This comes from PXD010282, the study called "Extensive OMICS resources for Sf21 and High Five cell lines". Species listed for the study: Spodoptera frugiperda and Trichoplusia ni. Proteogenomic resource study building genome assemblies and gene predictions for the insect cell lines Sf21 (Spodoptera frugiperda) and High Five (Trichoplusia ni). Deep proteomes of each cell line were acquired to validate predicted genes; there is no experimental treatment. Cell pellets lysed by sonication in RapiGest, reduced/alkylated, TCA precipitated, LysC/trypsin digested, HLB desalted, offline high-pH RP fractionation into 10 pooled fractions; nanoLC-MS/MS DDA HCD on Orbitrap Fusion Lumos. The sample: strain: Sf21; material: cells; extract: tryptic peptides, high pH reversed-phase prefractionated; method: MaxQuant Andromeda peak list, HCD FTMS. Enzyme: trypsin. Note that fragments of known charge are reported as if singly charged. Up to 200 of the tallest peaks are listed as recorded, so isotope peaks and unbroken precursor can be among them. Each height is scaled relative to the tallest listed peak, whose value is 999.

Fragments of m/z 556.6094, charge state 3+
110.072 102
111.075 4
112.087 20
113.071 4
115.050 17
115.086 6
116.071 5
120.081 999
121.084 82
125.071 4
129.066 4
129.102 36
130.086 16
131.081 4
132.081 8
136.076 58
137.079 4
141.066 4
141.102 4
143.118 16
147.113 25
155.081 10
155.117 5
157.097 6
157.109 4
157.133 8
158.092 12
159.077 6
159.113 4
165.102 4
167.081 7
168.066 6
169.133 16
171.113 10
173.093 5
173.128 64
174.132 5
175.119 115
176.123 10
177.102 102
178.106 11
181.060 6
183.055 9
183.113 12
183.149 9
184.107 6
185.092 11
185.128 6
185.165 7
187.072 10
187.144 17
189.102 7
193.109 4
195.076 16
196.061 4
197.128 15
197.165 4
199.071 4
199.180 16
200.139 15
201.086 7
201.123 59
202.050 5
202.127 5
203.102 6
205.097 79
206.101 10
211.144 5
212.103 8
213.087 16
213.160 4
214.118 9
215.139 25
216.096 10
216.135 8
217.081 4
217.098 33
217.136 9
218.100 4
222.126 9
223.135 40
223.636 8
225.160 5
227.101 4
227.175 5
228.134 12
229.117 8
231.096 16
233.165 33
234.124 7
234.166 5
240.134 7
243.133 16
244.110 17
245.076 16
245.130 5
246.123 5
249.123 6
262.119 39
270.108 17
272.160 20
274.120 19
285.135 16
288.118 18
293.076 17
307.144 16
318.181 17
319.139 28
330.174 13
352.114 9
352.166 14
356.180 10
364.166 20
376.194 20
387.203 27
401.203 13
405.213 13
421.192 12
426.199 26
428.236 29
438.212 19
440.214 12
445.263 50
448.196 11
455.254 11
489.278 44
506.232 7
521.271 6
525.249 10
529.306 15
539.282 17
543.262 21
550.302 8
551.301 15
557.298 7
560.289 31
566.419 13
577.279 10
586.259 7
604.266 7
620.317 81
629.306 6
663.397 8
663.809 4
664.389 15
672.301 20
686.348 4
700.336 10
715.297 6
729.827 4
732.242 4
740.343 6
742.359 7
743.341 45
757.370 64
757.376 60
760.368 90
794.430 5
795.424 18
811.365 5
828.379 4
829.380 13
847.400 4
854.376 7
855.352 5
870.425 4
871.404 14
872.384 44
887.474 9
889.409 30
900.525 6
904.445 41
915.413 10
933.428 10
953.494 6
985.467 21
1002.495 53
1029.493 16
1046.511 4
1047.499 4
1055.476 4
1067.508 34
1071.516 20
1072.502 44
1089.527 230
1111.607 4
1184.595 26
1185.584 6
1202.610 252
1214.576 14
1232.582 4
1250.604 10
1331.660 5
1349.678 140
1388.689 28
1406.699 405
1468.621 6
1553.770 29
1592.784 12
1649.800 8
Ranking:
- GGFGFLSLEAEDNRR (high, 99%)
PTMs: none; Monoisotopic mass: 1666.8063 Da; Explained intensity: 66%; Cleavages seen: 11 of 14; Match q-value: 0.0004; Neutral mass: 1666.806 Da
Annotated peaks:
175.12: y1
445.26: y3
223.14: y3^2
560.29: y4
760.37: y6
889.41: y7
1002.50: y8
1089.53: y9
1202.61: y10
1349.68: y11
1406.70: y12
1553.77: y13
115.05: b2
262.12: b3
319.14: b4
157.11: y1-H2O
158.09: y1-NH3
428.24: y3-NH3
543.26: y4-NH3
672.30: y5-NH3
742.36: y6-H2O
743.34: y6-NH3
871.40: y7-H2O
872.38: y7-NH3
985.47: y8-NH3
1071.52: y9-H2O
1072.50: y9-NH3
1184.60: y10-H2O
1185.58: y10-NH3
1331.66: y11-H2O
1388.69: y12-H2O
1592.78: y14-H2O
244.11: b3-H2O
448.20: b5-H2O
234.12: a3
173.09: internal EA-CO
173.13: internal LS-CO
177.10: internal GF-CO
183.11: internal LS-H2O
201.09: internal EA
201.12: internal LS
205.10: internal GF
215.14: internal LE-CO
217.08: internal ED-CO
243.13: internal LE
245.08: internal ED
318.18: internal GFL
352.17: internal FGF
401.20: internal SLEA
405.21: internal GFLS
112.09: immonium R-NH3
120.08: immonium F
121.08: immonium F 13C
174.13: internal LS-CO 13C
176.12: y1 13C
178.11: internal GF-CO 13C
202.13: internal LS 13C
206.10: internal GF 13C
223.64: y3^2 13C